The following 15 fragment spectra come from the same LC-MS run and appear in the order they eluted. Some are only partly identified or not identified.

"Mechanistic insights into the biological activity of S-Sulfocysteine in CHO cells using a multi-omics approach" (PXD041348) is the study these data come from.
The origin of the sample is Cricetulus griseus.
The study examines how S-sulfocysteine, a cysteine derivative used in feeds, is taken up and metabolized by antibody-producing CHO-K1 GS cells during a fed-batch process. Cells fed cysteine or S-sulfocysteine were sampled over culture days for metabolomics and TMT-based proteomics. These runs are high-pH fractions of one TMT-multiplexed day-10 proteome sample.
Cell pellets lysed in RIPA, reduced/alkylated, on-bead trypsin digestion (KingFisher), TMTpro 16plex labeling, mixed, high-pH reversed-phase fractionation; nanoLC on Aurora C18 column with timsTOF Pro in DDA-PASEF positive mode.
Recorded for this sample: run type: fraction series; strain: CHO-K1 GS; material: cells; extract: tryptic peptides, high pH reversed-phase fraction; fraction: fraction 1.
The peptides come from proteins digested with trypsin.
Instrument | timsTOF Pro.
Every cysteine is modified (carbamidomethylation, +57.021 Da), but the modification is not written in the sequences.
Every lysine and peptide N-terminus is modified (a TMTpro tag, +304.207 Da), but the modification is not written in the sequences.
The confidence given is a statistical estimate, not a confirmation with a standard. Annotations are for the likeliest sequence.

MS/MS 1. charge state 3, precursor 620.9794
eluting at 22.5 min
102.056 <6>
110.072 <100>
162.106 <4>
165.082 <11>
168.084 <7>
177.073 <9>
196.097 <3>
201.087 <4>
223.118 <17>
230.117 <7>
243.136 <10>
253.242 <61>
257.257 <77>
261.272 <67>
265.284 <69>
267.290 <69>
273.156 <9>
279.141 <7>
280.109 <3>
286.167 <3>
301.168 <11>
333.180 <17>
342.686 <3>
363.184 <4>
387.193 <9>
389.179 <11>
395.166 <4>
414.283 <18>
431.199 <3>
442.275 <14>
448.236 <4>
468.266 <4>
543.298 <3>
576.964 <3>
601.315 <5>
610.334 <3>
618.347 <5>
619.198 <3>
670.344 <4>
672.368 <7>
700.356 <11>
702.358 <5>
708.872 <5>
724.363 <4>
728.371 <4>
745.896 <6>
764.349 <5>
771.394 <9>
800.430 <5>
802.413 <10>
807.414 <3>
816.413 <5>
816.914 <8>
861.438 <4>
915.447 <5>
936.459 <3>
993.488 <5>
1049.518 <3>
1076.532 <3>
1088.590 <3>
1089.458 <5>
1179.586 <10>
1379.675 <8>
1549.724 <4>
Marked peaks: y2 at 230.117, y8 at 936.459, y9 at 993.488, b1 at 442.275, b2++ at 286.167, b3 at 700.356, b4 at 771.394, b10++ at 708.872, b12++ at 816.413, b8-NH3++ at 601.315, b12-H2O++ at 807.414, a1 at 414.283, a3 at 672.368, imm. E at 102.056, imm. H at 110.072, b12++ isotope at 816.914
Proposed peptide: HEEAPGHRPTTNPN
Match probability: 75%

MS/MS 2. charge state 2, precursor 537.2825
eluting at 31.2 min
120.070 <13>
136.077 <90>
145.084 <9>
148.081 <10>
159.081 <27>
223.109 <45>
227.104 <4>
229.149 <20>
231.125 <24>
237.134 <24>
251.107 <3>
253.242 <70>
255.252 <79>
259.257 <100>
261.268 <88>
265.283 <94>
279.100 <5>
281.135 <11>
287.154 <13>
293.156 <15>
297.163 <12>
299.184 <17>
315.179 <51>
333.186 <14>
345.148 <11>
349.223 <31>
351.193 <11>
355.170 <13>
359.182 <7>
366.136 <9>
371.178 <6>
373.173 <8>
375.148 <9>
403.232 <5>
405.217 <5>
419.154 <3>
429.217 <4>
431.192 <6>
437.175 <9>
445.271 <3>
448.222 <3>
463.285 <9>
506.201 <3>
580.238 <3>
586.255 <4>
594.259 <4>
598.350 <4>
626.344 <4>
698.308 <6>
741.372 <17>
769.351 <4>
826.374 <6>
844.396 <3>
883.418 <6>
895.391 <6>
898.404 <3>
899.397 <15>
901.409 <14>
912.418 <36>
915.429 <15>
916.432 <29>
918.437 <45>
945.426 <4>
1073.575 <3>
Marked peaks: y3 at 333.186, y6 at 698.308, b2 at 463.285, b3 at 626.344, b4 at 741.372, y3-H2O at 315.179, y4-NH3 at 431.192, y5-NH3 at 594.259, b2-H2O at 445.271, a3 at 598.350, imm. Y at 136.077
Proposed peptide: ASYDASR
Match probability: 45%

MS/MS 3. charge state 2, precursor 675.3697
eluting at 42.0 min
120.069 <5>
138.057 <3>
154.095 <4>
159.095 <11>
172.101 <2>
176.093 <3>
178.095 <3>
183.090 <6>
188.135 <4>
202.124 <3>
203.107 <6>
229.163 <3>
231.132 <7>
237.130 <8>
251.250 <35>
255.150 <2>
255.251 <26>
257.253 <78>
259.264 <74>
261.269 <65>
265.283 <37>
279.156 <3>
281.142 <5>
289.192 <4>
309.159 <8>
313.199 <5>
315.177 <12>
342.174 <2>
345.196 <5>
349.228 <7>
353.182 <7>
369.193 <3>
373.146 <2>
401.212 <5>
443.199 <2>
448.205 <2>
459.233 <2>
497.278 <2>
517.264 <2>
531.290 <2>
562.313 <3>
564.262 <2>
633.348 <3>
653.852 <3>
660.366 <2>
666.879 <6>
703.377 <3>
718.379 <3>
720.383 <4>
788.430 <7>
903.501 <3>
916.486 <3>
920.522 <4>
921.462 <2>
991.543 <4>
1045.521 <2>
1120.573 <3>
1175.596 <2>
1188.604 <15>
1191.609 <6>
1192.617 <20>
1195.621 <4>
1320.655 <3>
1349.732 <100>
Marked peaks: y5 at 531.290, y8 at 788.430, y9 at 916.486, b2 at 562.313, b3 at 633.348, b4 at 720.383, b7 at 991.543, y2-NH3 at 255.150, y3-NH3 at 342.174, p at 1349.732
Proposed peptide: EQASVTASPR
Match probability: 75%

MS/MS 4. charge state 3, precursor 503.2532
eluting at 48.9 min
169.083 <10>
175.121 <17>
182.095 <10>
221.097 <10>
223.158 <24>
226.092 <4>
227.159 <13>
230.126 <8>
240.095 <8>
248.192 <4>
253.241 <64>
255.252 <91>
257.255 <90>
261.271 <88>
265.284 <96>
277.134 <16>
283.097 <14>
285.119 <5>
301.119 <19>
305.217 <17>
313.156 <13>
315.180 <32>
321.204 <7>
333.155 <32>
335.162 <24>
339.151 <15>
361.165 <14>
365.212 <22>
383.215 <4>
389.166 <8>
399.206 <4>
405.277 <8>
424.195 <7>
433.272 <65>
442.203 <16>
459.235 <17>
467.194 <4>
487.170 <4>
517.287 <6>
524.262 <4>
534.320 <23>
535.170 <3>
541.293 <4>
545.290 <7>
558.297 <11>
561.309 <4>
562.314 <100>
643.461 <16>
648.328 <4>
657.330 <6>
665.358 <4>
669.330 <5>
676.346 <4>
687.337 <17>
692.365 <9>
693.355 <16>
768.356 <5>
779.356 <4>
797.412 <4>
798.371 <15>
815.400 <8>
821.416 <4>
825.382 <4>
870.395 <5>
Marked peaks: y1 at 175.121, y4 at 459.235, y5 at 558.297, y6 at 687.337, y7 at 815.400, b1 at 433.272, b2 at 562.314, b3 at 693.355, b4 at 821.416, y3-H2O at 313.156, y4-NH3 at 442.203, y6-H2O at 669.330, y7-NH3 at 798.371, y7-H2O++ at 399.206, b2-NH3 at 545.290, a1 at 405.277, a2 at 534.320, a3 at 665.358, internal QS(-18.01)S at 285.119
Proposed peptide: QEMQEVQS(-18.01)SR
Match probability: 45%
Could also be: QEMQEVQSS(-18.01)R (45%)
The site of the modification is ambiguous.

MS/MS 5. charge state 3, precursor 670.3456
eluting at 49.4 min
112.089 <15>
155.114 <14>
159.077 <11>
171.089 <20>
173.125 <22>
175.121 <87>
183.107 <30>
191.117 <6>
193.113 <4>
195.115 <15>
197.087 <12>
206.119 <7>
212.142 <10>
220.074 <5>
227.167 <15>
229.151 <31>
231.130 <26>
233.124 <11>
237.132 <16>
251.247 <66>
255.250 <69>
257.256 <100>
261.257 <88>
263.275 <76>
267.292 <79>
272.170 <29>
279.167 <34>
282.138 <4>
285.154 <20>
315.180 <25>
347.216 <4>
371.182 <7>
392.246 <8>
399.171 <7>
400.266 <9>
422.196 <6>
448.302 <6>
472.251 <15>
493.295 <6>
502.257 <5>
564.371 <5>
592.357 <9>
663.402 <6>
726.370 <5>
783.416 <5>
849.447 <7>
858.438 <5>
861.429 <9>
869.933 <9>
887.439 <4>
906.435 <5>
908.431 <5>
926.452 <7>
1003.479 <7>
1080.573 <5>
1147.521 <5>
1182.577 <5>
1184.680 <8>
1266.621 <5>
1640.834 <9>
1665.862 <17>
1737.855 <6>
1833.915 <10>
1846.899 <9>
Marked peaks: y1 at 175.121, y2 at 272.170, y7 at 858.438, b1 at 392.246, b2 at 493.295, b3 at 592.357, b4 at 663.402, b6 at 849.447, b11 at 1266.621, b15 at 1737.855, a3 at 564.371
Proposed peptide: STVAGESGSADTVRDPR
Match probability: 75%

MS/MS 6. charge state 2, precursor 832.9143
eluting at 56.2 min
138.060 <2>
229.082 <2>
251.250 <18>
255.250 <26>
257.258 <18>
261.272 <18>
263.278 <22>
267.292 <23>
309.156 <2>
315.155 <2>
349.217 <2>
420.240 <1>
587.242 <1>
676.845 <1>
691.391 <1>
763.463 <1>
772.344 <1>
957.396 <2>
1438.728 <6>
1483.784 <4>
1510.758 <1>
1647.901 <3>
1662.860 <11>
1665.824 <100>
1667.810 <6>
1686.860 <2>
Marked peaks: y7 at 772.344, b4 at 691.391, y9-NH3 at 957.396
Proposed peptide: SEAVTTPGADCPR
Match probability: 60%

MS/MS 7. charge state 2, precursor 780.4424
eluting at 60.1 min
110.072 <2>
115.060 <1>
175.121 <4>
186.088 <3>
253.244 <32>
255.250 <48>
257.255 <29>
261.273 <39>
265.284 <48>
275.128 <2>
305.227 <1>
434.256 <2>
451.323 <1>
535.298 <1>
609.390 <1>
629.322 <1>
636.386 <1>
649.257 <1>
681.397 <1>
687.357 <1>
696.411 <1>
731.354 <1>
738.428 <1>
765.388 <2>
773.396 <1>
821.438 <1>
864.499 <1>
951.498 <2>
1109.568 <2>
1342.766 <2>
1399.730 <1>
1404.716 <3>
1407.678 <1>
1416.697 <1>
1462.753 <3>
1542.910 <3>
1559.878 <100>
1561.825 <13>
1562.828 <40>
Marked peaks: y1 at 451.323, y3 at 609.390, y4 at 696.411, b1 at 434.256, b2 at 535.298, b4 at 765.388, b6 at 951.498, b8 at 1109.568, p at 1559.878
Proposed peptide: ETTEVSASK
Match probability: 85%
Precursor mass error: +0.2 ppm
Share of listed intensity explained: 28%
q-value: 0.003
From protein: Minor histocompatibility antigen H13 (I79_008888, G3HEA9)
Peptide ends: one end was not made by the enzyme

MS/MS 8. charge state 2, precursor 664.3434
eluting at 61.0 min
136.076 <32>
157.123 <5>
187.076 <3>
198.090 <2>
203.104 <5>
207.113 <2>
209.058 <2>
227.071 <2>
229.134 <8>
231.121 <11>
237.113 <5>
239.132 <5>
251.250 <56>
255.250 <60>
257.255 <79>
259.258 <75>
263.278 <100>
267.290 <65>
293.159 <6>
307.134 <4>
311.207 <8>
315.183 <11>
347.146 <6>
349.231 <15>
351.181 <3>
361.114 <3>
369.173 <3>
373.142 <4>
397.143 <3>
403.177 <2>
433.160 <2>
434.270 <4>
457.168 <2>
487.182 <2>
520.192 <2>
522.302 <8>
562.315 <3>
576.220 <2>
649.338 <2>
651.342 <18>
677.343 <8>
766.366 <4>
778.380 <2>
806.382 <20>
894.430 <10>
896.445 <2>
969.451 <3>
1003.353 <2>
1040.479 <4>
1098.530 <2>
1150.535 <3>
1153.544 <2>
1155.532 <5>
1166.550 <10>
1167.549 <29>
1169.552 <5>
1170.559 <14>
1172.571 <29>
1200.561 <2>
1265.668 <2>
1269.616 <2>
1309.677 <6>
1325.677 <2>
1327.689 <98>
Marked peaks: y4 at 522.302, y5 at 651.342, y6 at 766.366, y7 at 894.430, b2 at 562.315, b3 at 677.343, b4 at 806.382, b5 at 969.451, b6 at 1040.479, a3 at 649.338, imm. Y at 136.076
Proposed peptide: EQDEYALR
Match probability: 80%

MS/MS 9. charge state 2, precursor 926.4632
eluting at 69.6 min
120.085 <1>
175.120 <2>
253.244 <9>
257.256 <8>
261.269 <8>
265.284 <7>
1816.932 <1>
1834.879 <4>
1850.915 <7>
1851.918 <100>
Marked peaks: y1 at 175.120, p at 1851.918
Proposed peptide: TGPNSPDTANDGFVR
Match probability: 60%

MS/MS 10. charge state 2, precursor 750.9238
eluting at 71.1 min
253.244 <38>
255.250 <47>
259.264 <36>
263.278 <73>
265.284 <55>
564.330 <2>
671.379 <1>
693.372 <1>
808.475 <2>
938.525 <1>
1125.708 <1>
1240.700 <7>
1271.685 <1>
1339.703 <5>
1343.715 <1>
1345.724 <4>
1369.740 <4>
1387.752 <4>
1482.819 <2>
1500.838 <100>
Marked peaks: y4 at 808.475, b3 at 564.330, b4 at 693.372, b6 at 1240.700, b7 at 1369.740, p at 1500.838
Proposed peptide: STAEKDEL
Match probability: 85%
Precursor mass error: +0.1 ppm
Share of listed intensity explained: 30%
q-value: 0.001
From protein: Endoplasmin (Hsp90b1, G3HQM6)
Peptide ends: one end was not made by the enzyme

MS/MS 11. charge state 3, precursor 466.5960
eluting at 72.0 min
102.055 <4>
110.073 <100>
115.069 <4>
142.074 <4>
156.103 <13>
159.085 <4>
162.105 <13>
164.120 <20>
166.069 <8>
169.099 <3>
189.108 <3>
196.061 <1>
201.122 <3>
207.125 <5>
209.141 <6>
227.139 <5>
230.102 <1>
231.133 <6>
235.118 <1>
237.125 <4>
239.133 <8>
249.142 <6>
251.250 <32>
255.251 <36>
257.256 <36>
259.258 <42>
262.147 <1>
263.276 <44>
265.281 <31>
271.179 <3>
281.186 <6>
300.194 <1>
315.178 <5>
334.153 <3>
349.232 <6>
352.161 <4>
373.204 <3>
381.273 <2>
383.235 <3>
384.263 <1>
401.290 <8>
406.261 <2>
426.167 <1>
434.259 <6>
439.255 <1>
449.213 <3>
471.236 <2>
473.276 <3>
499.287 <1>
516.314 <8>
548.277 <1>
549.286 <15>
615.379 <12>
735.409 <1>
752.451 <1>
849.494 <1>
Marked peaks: y3 at 401.290, y4 at 516.314, y5 at 615.379, y6 at 752.451, y7 at 849.494, b1 at 434.259, b2 at 549.286, y2-NH3 at 271.179, y3-NH3 at 384.263, y4-NH3 at 499.287, y6-NH3 at 735.409, a1 at 406.261, internal HVD at 352.161, internal DPHV at 449.213, imm. E at 102.055, imm. H at 110.073
Proposed peptide: EDPHVDIIR
Match probability: 85%
Precursor mass error: +1.9 ppm
Share of listed intensity explained: 31%
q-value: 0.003
From protein: Transmembrane protein 43 (Tmem43, G3GS14)
Peptide ends: one end was not made by the enzyme

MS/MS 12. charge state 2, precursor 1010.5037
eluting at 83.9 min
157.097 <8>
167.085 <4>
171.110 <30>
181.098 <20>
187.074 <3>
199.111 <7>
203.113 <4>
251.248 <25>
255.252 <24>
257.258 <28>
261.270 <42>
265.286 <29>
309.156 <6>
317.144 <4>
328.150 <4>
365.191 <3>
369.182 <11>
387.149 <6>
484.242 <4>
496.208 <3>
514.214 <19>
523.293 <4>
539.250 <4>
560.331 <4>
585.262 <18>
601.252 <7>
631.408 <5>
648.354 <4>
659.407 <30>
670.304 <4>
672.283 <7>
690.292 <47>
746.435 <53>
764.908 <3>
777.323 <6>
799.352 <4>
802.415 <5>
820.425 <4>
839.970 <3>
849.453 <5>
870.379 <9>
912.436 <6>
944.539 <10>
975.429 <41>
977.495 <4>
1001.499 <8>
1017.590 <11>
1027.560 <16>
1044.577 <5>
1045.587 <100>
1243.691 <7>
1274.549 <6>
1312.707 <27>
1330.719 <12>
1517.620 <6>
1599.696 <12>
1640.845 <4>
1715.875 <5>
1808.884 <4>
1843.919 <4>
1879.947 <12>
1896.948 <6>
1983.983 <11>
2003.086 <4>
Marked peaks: y7 at 690.292, y8 at 777.323, y10 at 975.429, b3 at 560.331, b4 at 659.407, b5 at 746.435, b7 at 944.539, b8 at 1045.587, b10 at 1243.691, b11 at 1330.719, b16 at 1843.919, y7-H2O at 672.283, b8-H2O at 1027.560, b11-H2O at 1312.707, b17-H2O at 1896.948, a4 at 631.408, a8 at 1017.590, p-H2O++ at 1001.499, internal PTE at 328.150, internal EGEA at 387.149, internal PTSPT at 484.242, internal PTEGE at 514.214
Proposed peptide: PASVSPTTPTSPTEGEAS
Match probability: 90%
Precursor mass error: -2.0 ppm
Share of listed intensity explained: 51%
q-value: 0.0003

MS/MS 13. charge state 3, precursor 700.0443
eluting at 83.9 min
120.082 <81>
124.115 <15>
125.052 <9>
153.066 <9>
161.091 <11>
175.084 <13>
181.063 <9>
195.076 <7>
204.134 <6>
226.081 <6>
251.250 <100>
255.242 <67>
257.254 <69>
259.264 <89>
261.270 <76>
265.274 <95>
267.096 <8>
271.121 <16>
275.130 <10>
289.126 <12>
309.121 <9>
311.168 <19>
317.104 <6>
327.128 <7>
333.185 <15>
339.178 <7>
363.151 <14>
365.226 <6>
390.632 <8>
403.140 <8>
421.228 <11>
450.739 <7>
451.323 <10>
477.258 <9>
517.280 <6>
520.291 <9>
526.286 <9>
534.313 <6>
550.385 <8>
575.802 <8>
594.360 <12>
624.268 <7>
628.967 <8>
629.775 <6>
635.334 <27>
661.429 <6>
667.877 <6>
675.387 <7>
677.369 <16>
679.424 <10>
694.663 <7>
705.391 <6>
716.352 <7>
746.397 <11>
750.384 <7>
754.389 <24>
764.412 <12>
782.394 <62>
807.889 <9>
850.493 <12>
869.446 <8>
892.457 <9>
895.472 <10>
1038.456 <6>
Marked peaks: y1 at 451.323, y2 at 550.385, y3 at 679.424, y5 at 850.493, y9++ at 667.877, b4 at 677.369, b5 at 764.412, b6 at 892.457, y3-H2O at 661.429, b5-H2O at 746.397
Proposed peptide: VN(+0.98)GTSQENIGNEVK
Match probability: 65%

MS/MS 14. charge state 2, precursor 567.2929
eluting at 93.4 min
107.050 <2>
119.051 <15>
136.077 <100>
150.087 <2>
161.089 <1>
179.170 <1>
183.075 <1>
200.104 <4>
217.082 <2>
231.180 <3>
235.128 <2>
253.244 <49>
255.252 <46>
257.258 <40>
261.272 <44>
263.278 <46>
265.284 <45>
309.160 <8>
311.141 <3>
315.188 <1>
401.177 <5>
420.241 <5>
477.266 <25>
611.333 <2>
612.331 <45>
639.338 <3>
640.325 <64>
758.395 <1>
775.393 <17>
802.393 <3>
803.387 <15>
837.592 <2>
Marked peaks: b1 at 420.241, b2 at 477.266, b3 at 640.325, b4 at 803.387, y2-H2O at 200.104, a3 at 612.331, a4 at 775.393, imm. Y at 136.077
Proposed peptide: DGYYIQA
Match probability: 75%

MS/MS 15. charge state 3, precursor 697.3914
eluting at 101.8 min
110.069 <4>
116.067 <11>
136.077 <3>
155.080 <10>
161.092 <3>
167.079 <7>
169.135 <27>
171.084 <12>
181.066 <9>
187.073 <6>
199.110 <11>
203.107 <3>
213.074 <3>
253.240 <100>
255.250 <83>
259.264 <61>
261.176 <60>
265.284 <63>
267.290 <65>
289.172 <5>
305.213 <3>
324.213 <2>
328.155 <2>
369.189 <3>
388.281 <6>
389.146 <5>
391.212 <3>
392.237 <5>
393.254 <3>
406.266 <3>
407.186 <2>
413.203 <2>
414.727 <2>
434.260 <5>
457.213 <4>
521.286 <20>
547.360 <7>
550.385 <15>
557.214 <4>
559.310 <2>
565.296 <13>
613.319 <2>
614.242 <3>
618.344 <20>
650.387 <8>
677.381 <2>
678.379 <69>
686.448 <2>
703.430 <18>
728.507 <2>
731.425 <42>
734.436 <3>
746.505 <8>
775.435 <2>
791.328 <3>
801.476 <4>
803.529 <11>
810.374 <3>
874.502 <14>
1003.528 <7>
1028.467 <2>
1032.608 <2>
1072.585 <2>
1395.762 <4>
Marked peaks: y2 at 550.385, y4 at 746.505, y5 at 803.529, y7 at 1032.608, b2 at 521.286, b3 at 618.344, b4 at 731.425, a4 at 703.430, intact tag at 305.213
Proposed peptide: SEPIPETNDGPVKV
Match probability: 90%
Precursor mass error: -1.4 ppm
Share of listed intensity explained: 16%
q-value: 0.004
Peptide ends: one end was not made by the enzyme